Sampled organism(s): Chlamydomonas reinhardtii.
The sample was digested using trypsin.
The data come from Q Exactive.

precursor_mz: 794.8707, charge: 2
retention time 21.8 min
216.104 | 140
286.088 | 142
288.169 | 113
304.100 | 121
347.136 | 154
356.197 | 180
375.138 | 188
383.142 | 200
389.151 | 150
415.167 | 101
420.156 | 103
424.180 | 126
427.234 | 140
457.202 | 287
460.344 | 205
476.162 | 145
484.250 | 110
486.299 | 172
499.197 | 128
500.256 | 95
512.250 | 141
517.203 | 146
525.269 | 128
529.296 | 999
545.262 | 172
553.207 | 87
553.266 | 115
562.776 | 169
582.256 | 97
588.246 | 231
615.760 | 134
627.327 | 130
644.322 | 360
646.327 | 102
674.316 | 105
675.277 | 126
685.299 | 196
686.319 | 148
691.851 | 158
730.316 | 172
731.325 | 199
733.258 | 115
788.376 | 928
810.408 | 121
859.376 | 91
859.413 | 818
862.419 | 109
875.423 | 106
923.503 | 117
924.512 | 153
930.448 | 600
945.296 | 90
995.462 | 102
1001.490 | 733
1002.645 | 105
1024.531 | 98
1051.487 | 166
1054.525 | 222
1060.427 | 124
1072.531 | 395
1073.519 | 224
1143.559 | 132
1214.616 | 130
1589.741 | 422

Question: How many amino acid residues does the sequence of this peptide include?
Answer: 18 residues long.

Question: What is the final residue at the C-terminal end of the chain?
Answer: Lysine, i.e. K.

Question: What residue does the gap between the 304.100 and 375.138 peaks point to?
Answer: Delta = 71.038; match: alanine (A) (residue mass 71.037).

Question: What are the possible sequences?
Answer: MDGAAAAAAAGSDPDLGK
Confidence: 99%

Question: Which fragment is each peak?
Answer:
529.296,y(5)
788.376,y(8)
859.413,y(9)
1001.490,y(11)
930.448,y(10)
1072.531,y(12)
644.322,y(6)
588.246,b(7)
1054.525,y(12)-H2O
375.138,b(4)
730.316,b(9)
347.136,a(4)
517.203,b(6)
286.088,b(3)-H2O
1143.559,y(13)
1214.616,y(14)
499.197,b(6)-H2O
1060.427,b(13)
304.100,b(3)

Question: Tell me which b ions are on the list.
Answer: b3, b4, b6, b7, b9 and b13.

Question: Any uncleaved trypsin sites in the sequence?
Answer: Zero.

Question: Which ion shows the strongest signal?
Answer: The peak at m/z 529.296 comes from y(5), that is, the last 5 residues (PDLGK), charge 1+.

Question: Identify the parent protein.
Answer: Flagellar associated protein (CHLRE_14g614850v5, A0A2K3CXH6), residues 729 to 746.